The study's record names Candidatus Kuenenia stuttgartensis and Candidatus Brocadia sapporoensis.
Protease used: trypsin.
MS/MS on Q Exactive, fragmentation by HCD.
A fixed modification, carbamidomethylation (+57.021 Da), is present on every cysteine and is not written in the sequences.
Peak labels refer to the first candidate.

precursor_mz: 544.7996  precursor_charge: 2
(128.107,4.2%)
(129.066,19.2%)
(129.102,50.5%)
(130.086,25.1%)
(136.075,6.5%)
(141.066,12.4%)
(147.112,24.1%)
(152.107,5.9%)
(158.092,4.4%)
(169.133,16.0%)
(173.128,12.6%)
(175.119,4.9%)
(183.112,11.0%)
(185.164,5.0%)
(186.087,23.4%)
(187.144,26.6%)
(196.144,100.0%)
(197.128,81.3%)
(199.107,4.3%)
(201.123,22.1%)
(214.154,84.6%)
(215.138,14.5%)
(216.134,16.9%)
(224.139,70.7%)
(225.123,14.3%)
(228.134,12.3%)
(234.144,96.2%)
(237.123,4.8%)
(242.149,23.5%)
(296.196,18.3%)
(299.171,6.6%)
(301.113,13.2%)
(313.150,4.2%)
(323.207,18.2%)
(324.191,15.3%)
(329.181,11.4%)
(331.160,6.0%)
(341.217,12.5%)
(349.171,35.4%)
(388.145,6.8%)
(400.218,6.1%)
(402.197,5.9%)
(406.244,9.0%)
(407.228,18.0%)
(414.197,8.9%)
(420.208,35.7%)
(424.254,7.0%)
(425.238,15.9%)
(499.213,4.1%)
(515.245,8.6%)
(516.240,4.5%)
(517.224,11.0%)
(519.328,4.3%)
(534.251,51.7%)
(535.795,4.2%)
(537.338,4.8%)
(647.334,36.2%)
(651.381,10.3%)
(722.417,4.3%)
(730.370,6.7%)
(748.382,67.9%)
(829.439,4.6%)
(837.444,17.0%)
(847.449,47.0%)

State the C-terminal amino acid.
K (lysine).

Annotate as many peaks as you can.
147.112 y1, 234.144 y2, 349.171 y3, 420.208 y4, 534.251 y5, 647.334 y6, 748.382 y7, 847.449 y8, 242.149 b2, 341.217 b3, 129.102 y1-H2O, 130.086 y1-NH3, 216.134 y2-H2O, 331.160 y3-H2O, 402.197 y4-H2O, 516.240 y5-H2O, 517.224 y5-NH3, 730.370 y7-H2O, 829.439 y8-H2O, 224.139 b2-H2O, 225.123 b2-NH3, 323.207 b3-H2O, 324.191 b3-NH3, 424.254 b4-H2O, 425.238 b4-NH3, 537.338 b5-H2O, 651.381 b6-H2O, 722.417 b7-H2O, 837.444 b8-H2O, 214.154 a2, 535.795 precursor-H2O(2+), 158.092 internal-NA-CO, 173.128 internal-VT-CO, 183.112 internal-VT-H2O, 186.087 internal-NA, 187.144 internal-TL-CO, 197.128 internal-TL-H2O, 201.123 internal-VT, 215.138 internal-TL, 228.134 internal-LN, 299.171 internal-LNA, 301.113 internal-NAD, 329.181 internal-TLN, 388.145 internal-NADS, 400.218 internal-TLNA, 414.197 internal-LNAD

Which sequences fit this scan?
QLVTLNADSK
Confidence in the match: near certain, 99%
Other possibilities: none found